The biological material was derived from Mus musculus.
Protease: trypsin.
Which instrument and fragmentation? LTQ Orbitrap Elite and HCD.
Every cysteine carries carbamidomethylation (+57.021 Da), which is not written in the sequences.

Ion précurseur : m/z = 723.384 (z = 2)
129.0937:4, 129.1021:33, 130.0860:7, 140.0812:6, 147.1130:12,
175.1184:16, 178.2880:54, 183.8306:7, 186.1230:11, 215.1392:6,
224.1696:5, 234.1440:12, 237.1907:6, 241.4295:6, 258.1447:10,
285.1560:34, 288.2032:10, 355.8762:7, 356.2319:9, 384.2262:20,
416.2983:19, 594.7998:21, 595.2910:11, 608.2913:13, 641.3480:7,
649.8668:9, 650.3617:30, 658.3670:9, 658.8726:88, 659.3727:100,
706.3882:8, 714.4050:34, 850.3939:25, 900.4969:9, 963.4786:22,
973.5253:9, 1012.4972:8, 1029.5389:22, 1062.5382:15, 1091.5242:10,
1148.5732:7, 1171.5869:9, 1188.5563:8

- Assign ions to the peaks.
  y1 (147.1130); y2 (234.1440); y6 (608.2913); y8 (850.3939); y9 (963.4786); y10 (1062.5382); b3 (285.1560); b4 (384.2262); y1-H2O (129.1021); y1-NH3 (130.0860); a4 (356.2319)

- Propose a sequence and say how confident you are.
  VANVVINQTASDSK (high)

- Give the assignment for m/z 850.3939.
  That peak, m/z 850.3939, is y8: the last 8 residues (NQTASDSK), charge 1+.

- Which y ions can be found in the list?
  y1, y2, y6, y8, y9 and y10.

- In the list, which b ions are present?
  b3 and b4.